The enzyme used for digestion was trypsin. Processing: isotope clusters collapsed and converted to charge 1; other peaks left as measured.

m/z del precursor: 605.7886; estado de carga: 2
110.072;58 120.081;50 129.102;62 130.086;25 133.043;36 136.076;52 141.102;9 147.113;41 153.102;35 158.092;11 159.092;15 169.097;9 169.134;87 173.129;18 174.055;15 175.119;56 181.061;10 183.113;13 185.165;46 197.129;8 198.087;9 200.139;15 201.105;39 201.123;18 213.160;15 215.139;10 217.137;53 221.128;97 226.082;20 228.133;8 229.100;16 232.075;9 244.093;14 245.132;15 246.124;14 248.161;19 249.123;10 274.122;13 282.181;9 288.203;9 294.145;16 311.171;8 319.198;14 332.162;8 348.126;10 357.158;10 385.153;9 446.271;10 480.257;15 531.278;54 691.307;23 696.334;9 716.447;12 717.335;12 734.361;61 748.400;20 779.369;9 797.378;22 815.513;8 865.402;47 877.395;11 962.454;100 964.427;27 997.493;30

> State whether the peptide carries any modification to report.
Yes, record carbamidomethylation on C6.

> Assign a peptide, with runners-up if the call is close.
TFPMQC[Carbamidomethyl]SALR
Confidence: confident, 99%
Other candidates: none

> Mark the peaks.
mz,ion
175.119,y1
288.203,y2
446.271,y4
734.361,y6
865.402,y7
962.454,y8
249.123,b2
158.092,y1-NH3
717.335,y6-NH3
221.128,a2
357.158,int PMQ
120.081,Imm-F
133.043,Imm-C(cam)

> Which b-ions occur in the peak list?
b2.

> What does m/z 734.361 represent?
m/z 734.361: y6, the last 6 residues (QCSALR), charge 1+.

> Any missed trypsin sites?
Zero missed sites.